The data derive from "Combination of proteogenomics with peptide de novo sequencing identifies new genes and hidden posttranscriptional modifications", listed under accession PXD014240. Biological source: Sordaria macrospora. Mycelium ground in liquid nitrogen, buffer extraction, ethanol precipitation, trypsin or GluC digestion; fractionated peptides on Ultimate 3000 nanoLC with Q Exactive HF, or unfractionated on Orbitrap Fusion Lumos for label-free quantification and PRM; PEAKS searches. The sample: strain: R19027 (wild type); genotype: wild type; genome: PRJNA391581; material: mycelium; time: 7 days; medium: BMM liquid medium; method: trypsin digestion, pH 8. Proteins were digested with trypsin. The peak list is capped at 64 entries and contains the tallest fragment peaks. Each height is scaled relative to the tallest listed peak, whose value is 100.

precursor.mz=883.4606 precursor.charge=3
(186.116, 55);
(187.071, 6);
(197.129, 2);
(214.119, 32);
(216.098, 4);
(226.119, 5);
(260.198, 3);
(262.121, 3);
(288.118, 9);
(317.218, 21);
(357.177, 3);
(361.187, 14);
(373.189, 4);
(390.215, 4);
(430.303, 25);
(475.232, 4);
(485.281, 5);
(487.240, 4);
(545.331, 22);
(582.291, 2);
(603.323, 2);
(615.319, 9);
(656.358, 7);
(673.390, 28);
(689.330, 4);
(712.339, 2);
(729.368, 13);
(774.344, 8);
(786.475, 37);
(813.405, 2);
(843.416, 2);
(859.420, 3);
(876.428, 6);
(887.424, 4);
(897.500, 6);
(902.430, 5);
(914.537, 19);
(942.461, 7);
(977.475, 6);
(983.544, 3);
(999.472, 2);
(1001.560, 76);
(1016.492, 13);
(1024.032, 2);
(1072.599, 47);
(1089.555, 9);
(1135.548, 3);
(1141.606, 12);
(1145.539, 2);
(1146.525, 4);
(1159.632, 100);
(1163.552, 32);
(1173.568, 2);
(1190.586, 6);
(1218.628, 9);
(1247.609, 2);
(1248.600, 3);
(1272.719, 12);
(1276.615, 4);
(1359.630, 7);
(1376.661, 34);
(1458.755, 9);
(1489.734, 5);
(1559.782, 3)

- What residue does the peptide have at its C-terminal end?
  K, lysine.

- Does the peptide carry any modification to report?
  No, there is none to report.

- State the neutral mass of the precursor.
  (m/z − 1.00728) × 3 = 2647.360 Da.

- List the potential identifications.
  {"NVFNKPNGAFTGEISASQLQDLGIK": "very high"}

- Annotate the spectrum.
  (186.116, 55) [?];
(187.071, 6) [internal-GE];
(197.129, 2) [?];
(214.119, 32) [b2];
(216.098, 4) [internal-SQ];
(226.119, 5) [?];
(260.198, 3) [y2];
(262.121, 3) [internal-FN];
(288.118, 9) [internal-TGE];
(317.218, 21) [y3];
(357.177, 3) [internal-LQD];
(361.187, 14) [b3];
(373.189, 4) [?];
(390.215, 4) [internal-FNK];
(430.303, 25) [y4];
(475.232, 4) [b4];
(485.281, 5) [?];
(487.240, 4) [?];
(545.331, 22) [y5];
(582.291, 2) [?];
(603.323, 2) [b5];
(615.319, 9) [?];
(656.358, 7) [y6-NH3];
(673.390, 28) [y6];
(689.330, 4) [?];
(712.339, 2) [?];
(729.368, 13) [?];
(774.344, 8) [?];
(786.475, 37) [y7];
(813.405, 2) [?];
(843.416, 2) [?];
(859.420, 3) [b17-NH3^2];
(876.428, 6) [?];
(887.424, 4) [?];
(897.500, 6) [y8-NH3];
(902.430, 5) [?];
(914.537, 19) [y8];
(942.461, 7) [?];
(977.475, 6) [?];
(983.544, 3) [y9-H2O];
(999.472, 2) [?];
(1001.560, 76) [y9];
(1016.492, 13) [?];
(1024.032, 2) [?];
(1072.599, 47) [y10];
(1089.555, 9) [b10];
(1135.548, 3) [?];
(1141.606, 12) [y11-H2O];
(1145.539, 2) [?];
(1146.525, 4) [?];
(1159.632, 100) [y11];
(1163.552, 32) [?];
(1173.568, 2) [b11-NH3];
(1190.586, 6) [b11];
(1218.628, 9) [?];
(1247.609, 2) [b12];
(1248.600, 3) [?];
(1272.719, 12) [y12];
(1276.615, 4) [?];
(1359.630, 7) [b13-NH3];
(1376.661, 34) [b13];
(1458.755, 9) [?];
(1489.734, 5) [b14];
(1559.782, 3) [?]

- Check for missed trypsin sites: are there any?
  Missed cleavages: none.

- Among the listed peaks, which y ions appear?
  y2, y3, y4, y5, y6, y7, y8, y9, y10, y11 and y12.

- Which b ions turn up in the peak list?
  b2, b3, b4, b5, b10, b11, b12, b13 and b14.

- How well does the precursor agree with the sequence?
  The calculated value is m/z 883.4608, and the resulting error is -0.2 ppm.